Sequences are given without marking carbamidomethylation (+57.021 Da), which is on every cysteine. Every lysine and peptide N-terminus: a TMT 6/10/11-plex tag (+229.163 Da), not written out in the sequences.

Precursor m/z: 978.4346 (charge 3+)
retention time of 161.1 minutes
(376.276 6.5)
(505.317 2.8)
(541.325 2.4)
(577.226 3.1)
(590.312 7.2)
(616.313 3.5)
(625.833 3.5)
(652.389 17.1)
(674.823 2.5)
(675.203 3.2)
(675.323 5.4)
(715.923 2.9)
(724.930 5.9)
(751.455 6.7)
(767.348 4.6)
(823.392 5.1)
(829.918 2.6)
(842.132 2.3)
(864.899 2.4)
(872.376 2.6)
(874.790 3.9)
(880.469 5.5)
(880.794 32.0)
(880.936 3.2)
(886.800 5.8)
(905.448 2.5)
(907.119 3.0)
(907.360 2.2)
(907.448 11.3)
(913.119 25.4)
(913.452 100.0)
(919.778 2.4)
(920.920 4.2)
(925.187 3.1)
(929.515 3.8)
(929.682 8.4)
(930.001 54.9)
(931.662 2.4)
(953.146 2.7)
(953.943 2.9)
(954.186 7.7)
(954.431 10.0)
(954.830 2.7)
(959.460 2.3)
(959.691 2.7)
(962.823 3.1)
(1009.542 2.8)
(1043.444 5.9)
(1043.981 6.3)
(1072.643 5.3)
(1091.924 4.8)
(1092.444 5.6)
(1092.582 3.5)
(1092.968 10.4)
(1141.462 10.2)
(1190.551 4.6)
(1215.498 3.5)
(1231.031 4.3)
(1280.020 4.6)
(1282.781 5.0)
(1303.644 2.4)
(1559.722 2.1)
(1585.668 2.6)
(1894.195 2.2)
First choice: KS[Phospho]AEGS[Phospho]VAS[Phospho]DIT[Phospho]EEVFEK (prob. 85%)
Modifications: phosphorylation on S2, phosphorylation on S6, phosphorylation on S9 and phosphorylation on T12
Molecular formula: C106[13C]12H196N23[15N]3O51P4
Backbone bonds with an ion: 8 of 17
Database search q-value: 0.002
Observed mass: 2932.282 Da
What each peak is:
(376.276 6.5) [y1]
(505.317 2.8) [y2]
(541.325 2.4) [?]
(577.226 3.1) [?]
(590.312 7.2) [b7-H3PO4²⁺]
(616.313 3.5) [?]
(625.833 3.5) [b8-H3PO4²⁺]
(652.389 17.1) [y3]
(674.823 2.5) [b8²⁺]
(675.203 3.2) [?]
(675.323 5.4) [?]
(715.923 2.9) [?]
(724.930 5.9) [?]
(751.455 6.7) [y4]
(767.348 4.6) [?]
(823.392 5.1) [b11-H3PO4²⁺]
(829.918 2.6) [?]
(842.132 2.3) [?]
(864.899 2.4) [?]
(872.376 2.6) [b11²⁺]
(874.790 3.9) [?]
(880.469 5.5) [?]
(880.794 32.0) [?]
(880.936 3.2) [?]
(886.800 5.8) [?]
(905.448 2.5) [?]
(907.119 3.0) [?]
(907.360 2.2) [?]
(907.448 11.3) [?]
(913.119 25.4) [?]
(913.452 100.0) [?]
(919.778 2.4) [?]
(920.920 4.2) [?]
(925.187 3.1) [?]
(929.515 3.8) [?]
(929.682 8.4) [?]
(930.001 54.9) [?]
(931.662 2.4) [?]
(953.146 2.7) [?]
(953.943 2.9) [?]
(954.186 7.7) [?]
(954.431 10.0) [?]
(954.830 2.7) [?]
(959.460 2.3) [?]
(959.691 2.7) [?]
(962.823 3.1) [?]
(1009.542 2.8) [y6]
(1043.444 5.9) [?]
(1043.981 6.3) [?]
(1072.643 5.3) [?]
(1091.924 4.8) [b14²⁺]
(1092.444 5.6) [?]
(1092.582 3.5) [y7-H3PO4]
(1092.968 10.4) [?]
(1141.462 10.2) [b15²⁺]
(1190.551 4.6) [y7]
(1215.498 3.5) [?]
(1231.031 4.3) [?]
(1280.020 4.6) [?]
(1282.781 5.0) [?]
(1303.644 2.4) [y8]
(1559.722 2.1) [?]
(1585.668 2.6) [y10]
(1894.195 2.2) [?]

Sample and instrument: The material is from Plasmodium falciparum 3D7. Saponin-lysed schizont pellets, urea lysis, LysC/trypsin digestion, TMT10plex labelling and pooling, SMOAC (TiO2 then Fe-NTA) phosphopeptide enrichment, basic reversed-phase fractionation; Orbitrap Eclipse with HCD MS2 or SPS-MS3 acquisition. Sample details: strain: 3D7 DiCre PP7-HA:loxP; material: schizonts (saponin-lysed parasite pellet); medium: RPMI 1640 with Albumax II in human erythrocytes; extract: SMOAC phosphopeptide enrichment, basic reversed-phase fractionation; tmt channels: vehicle (DMSO) vs rapamycin-induced PP7 disruption, 5 each; fraction: fraction 4. Proteolytic enzyme: trypsin. For these measurements the instrument was Orbitrap Eclipse and fragmentation was done by CID.